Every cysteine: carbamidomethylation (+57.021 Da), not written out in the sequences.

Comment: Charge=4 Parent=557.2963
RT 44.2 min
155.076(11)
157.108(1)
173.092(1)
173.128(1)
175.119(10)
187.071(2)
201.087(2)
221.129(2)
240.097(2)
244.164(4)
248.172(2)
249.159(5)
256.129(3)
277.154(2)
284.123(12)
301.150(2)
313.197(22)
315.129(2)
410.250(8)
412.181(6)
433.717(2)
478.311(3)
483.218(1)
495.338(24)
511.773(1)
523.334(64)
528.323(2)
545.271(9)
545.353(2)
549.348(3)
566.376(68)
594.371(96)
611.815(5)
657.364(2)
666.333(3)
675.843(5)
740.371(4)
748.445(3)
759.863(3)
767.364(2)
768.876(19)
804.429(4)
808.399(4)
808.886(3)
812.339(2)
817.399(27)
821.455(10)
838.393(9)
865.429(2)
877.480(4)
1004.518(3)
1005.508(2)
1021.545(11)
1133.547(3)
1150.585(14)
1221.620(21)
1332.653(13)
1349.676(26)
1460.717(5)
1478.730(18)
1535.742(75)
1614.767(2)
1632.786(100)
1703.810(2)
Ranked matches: {"RVGPLAPGEQAEAEFELTRR": 0.99}
Error: +0.4 ppm
Explained intensity: 83%
Source protein: beta-glucosidase (SMACR_03290, A0A8S9A298)
Measured neutral mass: 2225.156 Da
Labelled peaks:
mz,ion
157.108,y1-18
173.092,internal AE-28
175.119,y1
187.071,internal GE
201.087,internal AE
284.123,internal PGE
313.197,b3
315.129,internal GEQ
410.250,b4
412.181,internal PGEQ
483.218,internal PGEQA
495.338,a5
523.334,b5
528.323,y4-17
545.353,y4
566.376,a6
594.371,b6
657.364,y5-17
666.333,y11-18^2
748.445,b8
759.863,y13-17^2
804.429,y6-17
821.455,y6
877.480,b9
1004.518,y8-17
1021.545,y8
1133.547,y9-17
1150.585,y9
1221.620,y10
1332.653,y11-17
1349.676,y11
1460.717,y12-18
1478.730,y12
1535.742,y13
1614.767,y14-18
1632.786,y14

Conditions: Species of origin: Sordaria macrospora. Digestion protease: trypsin.